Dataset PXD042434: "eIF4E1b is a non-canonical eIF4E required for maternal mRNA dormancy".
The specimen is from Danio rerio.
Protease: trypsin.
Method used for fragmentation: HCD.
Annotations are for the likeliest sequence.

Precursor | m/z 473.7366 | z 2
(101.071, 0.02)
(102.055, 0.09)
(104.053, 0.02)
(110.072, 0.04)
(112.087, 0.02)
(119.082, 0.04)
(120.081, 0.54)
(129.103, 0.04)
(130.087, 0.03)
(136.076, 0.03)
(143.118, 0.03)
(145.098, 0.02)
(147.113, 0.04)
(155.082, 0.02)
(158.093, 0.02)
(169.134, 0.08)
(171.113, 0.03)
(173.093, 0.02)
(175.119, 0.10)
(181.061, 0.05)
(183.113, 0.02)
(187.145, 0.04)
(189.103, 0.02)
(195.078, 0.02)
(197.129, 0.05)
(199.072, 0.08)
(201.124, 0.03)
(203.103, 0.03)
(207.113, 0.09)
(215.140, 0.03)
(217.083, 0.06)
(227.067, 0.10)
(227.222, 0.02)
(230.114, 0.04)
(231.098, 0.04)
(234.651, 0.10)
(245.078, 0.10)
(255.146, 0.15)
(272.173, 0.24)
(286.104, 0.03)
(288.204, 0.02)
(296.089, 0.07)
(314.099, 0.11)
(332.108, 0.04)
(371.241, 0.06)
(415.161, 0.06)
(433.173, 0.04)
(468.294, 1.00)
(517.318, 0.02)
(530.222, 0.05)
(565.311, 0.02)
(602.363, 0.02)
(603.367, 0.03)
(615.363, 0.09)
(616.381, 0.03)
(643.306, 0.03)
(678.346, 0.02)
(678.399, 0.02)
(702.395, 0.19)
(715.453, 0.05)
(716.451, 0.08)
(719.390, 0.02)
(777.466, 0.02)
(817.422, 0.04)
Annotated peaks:
m/z 468.294: y4
m/z 120.081: Imm-F
m/z 272.173: y2
m/z 702.395: y6
m/z 255.146: y2-17
m/z 314.099: b3-18
m/z 175.119: y1
m/z 234.651: y4^2
m/z 227.067: b2-18
m/z 245.078: b2
m/z 615.363: y5
m/z 102.055: a1
m/z 169.134: internal-PV-28
m/z 217.083: a2
m/z 371.241: y3
m/z 197.129: internal-PV
m/z 817.422: y7
m/z 332.108: b3
m/z 112.087: Imm-R-17
m/z 158.093: y1-17
ID: EDSFPVPR
Estimated confidence: 0.99
Next best: none in contention
PTMs: none | Molecular formula: C42H63N11O14 | Calculated mass: 945.4556 Da | Matched intensity: 68% | Cleavages seen: 7 of 7 | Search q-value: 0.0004 | Source protein: Fragile X mental retardation syndrome-related protein 2 (fxr2, Q6NY99)